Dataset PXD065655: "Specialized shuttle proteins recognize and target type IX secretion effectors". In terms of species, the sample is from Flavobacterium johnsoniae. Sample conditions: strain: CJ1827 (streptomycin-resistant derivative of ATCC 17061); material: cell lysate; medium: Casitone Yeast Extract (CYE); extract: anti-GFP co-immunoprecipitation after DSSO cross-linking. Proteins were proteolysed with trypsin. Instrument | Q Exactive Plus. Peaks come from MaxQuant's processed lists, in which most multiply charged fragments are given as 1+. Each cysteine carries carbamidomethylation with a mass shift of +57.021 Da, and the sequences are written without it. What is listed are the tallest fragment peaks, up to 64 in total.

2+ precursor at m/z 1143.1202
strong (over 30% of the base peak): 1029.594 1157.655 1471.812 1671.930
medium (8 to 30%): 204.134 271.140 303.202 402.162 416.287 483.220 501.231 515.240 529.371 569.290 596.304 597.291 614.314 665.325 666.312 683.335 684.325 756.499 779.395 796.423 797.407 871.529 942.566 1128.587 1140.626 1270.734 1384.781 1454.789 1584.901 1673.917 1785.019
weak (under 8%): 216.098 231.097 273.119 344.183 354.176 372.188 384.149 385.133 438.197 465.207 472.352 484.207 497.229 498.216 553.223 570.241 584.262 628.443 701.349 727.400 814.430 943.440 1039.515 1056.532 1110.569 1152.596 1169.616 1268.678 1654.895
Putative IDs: not identified
Precursor neutral mass: 2284.226 Da